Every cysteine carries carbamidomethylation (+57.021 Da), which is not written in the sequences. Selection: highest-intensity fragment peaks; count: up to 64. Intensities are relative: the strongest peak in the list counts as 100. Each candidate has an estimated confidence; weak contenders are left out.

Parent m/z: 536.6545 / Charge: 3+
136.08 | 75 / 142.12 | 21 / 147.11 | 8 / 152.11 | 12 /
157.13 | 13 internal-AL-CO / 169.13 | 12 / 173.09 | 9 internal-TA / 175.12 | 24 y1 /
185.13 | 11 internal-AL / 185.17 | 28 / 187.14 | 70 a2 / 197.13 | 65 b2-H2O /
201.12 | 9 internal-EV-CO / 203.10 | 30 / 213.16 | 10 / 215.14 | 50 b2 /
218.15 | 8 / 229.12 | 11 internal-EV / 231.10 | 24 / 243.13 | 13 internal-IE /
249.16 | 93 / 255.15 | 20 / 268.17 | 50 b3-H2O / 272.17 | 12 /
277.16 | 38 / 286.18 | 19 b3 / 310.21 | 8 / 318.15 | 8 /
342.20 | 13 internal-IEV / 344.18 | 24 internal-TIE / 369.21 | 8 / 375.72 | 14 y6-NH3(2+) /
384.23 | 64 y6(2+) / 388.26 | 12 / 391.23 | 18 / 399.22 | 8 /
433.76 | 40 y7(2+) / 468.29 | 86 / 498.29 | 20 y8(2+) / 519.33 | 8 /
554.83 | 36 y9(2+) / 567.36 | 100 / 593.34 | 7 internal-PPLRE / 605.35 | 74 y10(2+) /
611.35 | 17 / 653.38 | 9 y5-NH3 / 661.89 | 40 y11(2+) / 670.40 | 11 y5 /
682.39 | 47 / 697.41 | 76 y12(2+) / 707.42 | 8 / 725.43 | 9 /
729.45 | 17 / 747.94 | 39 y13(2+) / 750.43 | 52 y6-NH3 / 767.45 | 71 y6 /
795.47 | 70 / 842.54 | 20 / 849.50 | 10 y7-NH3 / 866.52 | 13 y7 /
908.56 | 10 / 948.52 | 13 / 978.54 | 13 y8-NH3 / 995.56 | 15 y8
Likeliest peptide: LTALTIEVPPLRER (99%)
Modified residues: none | Elemental formula: C72H126N20O21 | Calculated mass: 1606.9406 Da | Precursor mass error: +0.6 ppm | Bonds covered: 10 of 13 | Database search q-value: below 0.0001 | Source protein: Sigma-54 interaction domain protein (atoC, D5RBS7) | Protein positions: 303-316 | Protein's organism: Fusobacterium nucleatum | Observed mass: 1606.942 Da | Residues the ladder does not order: P10-E13

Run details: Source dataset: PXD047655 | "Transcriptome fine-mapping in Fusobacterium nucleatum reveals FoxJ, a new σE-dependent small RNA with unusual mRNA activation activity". Species sampled: Fusobacterium nucleatum subsp. nucleatum ATCC 23726. The enzyme used for digestion was trypsin. Fragmentation by HCD; spectra measured on Orbitrap Fusion.